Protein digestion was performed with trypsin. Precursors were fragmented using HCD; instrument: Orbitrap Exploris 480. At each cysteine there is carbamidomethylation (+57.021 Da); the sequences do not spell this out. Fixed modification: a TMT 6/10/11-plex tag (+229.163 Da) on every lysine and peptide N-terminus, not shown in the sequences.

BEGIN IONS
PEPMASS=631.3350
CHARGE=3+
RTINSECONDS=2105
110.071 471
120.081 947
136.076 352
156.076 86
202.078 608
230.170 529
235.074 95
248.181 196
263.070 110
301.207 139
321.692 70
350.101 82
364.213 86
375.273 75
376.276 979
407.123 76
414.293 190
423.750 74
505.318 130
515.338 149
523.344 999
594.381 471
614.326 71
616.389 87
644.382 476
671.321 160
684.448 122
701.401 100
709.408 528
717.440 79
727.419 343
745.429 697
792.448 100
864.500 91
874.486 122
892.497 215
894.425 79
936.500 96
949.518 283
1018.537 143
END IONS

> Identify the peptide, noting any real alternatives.
AITETFGSM[Oxidation]DAFK (prob. 99%)

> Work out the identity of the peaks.
| m/z | ion |
|---|---|
| 120.08 | immonium F |
| 230.17 | tag ion |
| 235.07 | int(SM[Oxidation]) |
| 263.07 | int(M[Oxidation]D) |
| 301.21 | b1 |
| 350.10 | int(SM[Oxidation]D) |
| 376.28 | y1 |
| 407.12 | int(GSM[Oxidation]D) |
| 414.29 | b2 |
| 515.34 | b3 |
| 523.34 | y2 |
| 594.38 | y3 |
| 616.39 | a4 |
| 644.38 | b4 |
| 709.41 | y4 |
| 727.42 | b5-H2O |
| 745.43 | b5 |
| 792.45 | y5-CH4SO |
| 864.50 | a6 |
| 874.49 | b6-H2O |
| 892.50 | b6 |
| 936.50 | y7-CH4SO |
| 949.52 | b7 |
| 1018.54 | b8-H2O |